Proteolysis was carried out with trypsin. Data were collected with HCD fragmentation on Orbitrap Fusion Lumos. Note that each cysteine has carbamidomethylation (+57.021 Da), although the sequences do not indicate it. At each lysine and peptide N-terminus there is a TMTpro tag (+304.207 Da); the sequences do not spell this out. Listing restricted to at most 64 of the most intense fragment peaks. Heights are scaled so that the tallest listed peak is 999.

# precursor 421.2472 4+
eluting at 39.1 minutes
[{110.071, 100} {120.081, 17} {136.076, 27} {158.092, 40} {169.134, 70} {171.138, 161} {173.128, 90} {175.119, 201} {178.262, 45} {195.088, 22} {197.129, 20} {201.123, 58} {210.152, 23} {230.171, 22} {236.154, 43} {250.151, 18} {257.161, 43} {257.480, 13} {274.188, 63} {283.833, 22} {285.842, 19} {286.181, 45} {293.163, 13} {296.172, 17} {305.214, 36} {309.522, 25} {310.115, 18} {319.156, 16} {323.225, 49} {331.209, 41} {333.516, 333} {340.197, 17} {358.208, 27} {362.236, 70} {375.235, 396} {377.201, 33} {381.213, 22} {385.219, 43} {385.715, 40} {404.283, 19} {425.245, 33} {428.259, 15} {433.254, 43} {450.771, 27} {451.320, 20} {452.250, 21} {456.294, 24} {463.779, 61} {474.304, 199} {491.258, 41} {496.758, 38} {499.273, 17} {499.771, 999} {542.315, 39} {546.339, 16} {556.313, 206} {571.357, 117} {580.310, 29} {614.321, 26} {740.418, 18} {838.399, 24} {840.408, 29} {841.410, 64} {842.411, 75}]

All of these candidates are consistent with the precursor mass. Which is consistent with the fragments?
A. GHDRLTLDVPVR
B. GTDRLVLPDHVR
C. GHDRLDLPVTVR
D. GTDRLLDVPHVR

C. Matched b and y ions per candidate: 7 for A, 3 for B, 14 for C and 3 for D.

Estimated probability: 0.99
Matched peaks: 499.771 -> b(6)^2, 375.235 -> y(3), 333.516 -> b(6)^3, 556.313 -> b(7)^2, 175.119 -> y(1), 474.304 -> y(4), 571.357 -> y(5), 110.071 -> Imm-H, 173.128 -> int. VT-CO, 362.236 -> b(1), 169.134 -> int. PV-CO, 274.188 -> y(2), 201.123 -> int. VT, 286.181 -> y(5)^2, 433.254 -> b(5)-H2O^2, 385.219 -> int. DRL, 257.161 -> y(2)-NH3, 491.258 -> b(6)-NH3^2, 158.092 -> y(1)-NH3, 385.715 -> b(4)^2, 305.214 -> whole tag, 377.201 -> b(4)-NH3^2, 358.208 -> y(3)-NH3, 614.321 -> b(3), 456.294 -> y(4)-H2O, 197.129 -> int. PV, 250.151 -> b(2)^2, 257.480 -> b(4)^3